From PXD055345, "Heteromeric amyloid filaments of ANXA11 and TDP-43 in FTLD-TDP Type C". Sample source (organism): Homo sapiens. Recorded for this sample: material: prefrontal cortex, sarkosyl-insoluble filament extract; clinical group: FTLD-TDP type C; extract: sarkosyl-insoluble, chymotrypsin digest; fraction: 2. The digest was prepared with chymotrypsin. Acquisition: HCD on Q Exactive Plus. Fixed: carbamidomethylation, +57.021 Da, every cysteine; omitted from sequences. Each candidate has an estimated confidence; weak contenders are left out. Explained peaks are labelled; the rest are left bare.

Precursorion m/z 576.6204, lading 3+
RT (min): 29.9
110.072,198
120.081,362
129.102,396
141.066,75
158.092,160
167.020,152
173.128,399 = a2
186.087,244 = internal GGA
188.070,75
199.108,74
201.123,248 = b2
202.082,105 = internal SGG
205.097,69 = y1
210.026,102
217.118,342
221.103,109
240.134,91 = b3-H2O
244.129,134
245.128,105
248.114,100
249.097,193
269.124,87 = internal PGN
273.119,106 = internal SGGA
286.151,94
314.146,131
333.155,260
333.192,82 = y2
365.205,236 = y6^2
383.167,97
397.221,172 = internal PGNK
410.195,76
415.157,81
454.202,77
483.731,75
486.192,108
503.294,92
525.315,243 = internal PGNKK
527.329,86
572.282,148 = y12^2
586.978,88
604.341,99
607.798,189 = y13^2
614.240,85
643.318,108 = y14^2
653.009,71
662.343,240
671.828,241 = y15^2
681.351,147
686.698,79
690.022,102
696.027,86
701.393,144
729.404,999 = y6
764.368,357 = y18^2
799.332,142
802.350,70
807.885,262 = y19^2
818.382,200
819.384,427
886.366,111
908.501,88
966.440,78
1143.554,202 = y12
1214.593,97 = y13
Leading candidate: LSGGAGAAGGGGADPGNKKW
Estimated probability: 90%
Chemical formula: C73H114N24O25
Monoisotopic mass: 1726.8387 Da
Backbone bonds with an ion: 9 of 19
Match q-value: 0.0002
From protein: Transcriptional repressor protein YY1 (YY1, P25490)
Organism: Homo sapiens
Observed mass: 1726.839 Da